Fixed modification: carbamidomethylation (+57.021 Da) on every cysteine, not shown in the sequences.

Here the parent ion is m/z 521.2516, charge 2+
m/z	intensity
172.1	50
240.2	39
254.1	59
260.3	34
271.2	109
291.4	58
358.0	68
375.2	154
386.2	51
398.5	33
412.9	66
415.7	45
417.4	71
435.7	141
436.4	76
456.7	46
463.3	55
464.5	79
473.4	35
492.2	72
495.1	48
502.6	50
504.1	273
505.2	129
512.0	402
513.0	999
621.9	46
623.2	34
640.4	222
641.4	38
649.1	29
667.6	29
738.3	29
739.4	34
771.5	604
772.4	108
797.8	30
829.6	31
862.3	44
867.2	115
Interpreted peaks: 172.1 [b2], 254.1 [b3-NH3], 271.2 [b3], 375.2 [y3], 435.7 [y7^2], 464.5 [y8^2], 640.4 [y5], 641.4 [y5 isotope], 738.3 [b7], 771.5 [y6], 772.4 [y6 isotope], 867.2 [b8]
ID: NGVMQHAER, probability 0.99
Modifications: none
Calculated monoisotopic mass: 1040.4822 Da
Precursor mass error: +6.2 ppm
Bond coverage: 7 of 8

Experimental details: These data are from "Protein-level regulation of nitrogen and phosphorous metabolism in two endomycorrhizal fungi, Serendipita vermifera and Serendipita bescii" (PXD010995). Sample organism: Serendipita vermifera MAFF 305830. Experimental condition: method: 2D LC-MS/MS, LTQ Orbitrap. Peptides were generated by digestion with trypsin. Fragment tolerance: 0.5 m/z.